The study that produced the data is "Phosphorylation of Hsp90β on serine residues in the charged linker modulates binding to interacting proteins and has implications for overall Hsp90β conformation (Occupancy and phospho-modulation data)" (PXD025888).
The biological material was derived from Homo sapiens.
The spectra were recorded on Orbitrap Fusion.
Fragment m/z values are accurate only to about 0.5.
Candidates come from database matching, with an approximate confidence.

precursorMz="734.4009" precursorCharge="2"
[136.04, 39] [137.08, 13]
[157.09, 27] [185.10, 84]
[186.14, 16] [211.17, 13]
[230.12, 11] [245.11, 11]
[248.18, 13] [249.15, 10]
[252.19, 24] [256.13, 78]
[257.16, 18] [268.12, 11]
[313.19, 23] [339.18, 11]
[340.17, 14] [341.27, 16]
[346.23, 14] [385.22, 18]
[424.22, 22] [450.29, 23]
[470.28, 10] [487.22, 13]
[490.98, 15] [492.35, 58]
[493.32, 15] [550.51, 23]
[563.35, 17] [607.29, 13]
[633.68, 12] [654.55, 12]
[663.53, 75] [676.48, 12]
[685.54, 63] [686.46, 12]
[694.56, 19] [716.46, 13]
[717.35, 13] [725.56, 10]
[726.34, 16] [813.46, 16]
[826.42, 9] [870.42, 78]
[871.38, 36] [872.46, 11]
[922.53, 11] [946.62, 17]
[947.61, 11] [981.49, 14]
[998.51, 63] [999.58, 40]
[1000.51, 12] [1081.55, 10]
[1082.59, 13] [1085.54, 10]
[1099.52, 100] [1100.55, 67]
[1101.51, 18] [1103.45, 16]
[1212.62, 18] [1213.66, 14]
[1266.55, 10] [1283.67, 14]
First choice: LAALTQGSYLHQR[Label:13C(6)15N(4)]
Assignment confidence: 0.99
Modified residues: a heavy SILAC label on R13; Calculated monoisotopic mass: 1466.7869 Da; Precursor mass error: +0.2 ppm; Explained intensity: 55%; Cleavages seen: 9 of 12; Protein match: Telomere length regulation protein TEL2 homolog (TELO2, Q9Y4R8); Protein's organism: Homo sapiens; Measured neutral mass: 1466.787 Da
Interpreted peaks: 313.19 y2 +QR[Label:13C(6)15N(4)], 450.29 y3 +H, 563.35 y4 +L, 726.34 y5 +Y, 813.46 y6 +S, 870.42 y7 +G, 998.51 y8 +Q, 1099.52 y9 +T, 550.51 y9²⁺, 1212.62 y10 +L, 256.13 b3 +LAA, 470.28 b5 +LT, 981.49 y8-NH3, 1081.55 y9-H2O, 157.09 a2, 341.27 a4, 185.10 y1 or b2, 1266.55 b12-NH3 or y11-NH3, 1283.67 y11 or b12, 725.56 precursor-H2O²⁺, 136.04 imm Y, 871.38 y7 M+1, 999.58 y8 M+1, 1100.55 y9 M+1, 1213.66 y10 M+1